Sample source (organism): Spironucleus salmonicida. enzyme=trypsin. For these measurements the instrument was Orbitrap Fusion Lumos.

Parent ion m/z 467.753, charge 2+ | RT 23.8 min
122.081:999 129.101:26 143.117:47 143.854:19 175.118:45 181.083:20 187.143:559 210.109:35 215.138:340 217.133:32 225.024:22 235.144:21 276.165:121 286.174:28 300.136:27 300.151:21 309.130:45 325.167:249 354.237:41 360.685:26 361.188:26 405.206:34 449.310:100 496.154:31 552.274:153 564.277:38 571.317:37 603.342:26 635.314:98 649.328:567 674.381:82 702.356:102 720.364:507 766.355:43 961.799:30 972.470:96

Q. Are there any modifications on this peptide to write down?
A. No, nothing to report.

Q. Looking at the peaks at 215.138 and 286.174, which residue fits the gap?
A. They sit 71.036 apart, and that matches alanine (A) (residue mass 71.037).

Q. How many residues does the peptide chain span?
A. 8 residues in total.

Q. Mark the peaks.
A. 175.118 y1, 276.165 y2, 405.206 y3, 552.274 y4, 649.328 y5, 325.167 y5++, 720.364 y6, 360.685 y6++, 215.138 b2, 286.174 b3, 702.356 y6-H2O, 187.143 a2

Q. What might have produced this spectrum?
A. TLAPFETR, 0.99

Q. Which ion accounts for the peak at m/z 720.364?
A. You are looking at y6 at m/z 720.364, which corresponds to the last 6 residues (APFETR), charge 1+.

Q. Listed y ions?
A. y1, y2, y3, y4, y5 and y6.

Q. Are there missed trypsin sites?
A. Missed cleavages: none.